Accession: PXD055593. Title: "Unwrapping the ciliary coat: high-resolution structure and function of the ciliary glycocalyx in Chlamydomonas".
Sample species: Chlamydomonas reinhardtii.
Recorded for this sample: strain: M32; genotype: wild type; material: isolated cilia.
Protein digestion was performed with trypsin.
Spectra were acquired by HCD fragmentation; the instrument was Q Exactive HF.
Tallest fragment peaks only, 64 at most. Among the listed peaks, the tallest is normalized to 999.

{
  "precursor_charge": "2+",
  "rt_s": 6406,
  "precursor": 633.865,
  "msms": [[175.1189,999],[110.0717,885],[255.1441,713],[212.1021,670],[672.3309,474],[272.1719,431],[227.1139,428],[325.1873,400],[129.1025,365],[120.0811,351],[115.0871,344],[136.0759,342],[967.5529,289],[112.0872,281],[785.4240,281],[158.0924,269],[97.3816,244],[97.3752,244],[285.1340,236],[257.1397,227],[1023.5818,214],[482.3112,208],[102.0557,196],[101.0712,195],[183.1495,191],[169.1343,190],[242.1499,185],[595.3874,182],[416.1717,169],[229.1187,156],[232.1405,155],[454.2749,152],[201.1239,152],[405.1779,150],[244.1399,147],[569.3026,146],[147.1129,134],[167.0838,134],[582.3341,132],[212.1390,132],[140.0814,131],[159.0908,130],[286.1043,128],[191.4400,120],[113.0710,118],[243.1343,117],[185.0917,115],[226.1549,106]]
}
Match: SREGLELPLPR, probability 0.99
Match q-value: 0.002; Taxon: Chlamydomonas reinhardtii; Order not fixed by the main ion series: S1-R2, E3-E6, P8-L9
Marked peaks: 102.0557 Imm-E | 112.0872 Imm-R-NH3 | 158.0924 y1-NH3 | 175.1189 y1 | 227.1139 b2-NH3 | 244.1399 b2 | 255.1441 y2-NH3 | 272.1719 y2 | 482.3112 y4 | 595.3874 y5 | 672.3309 b6 | 1023.5818 y9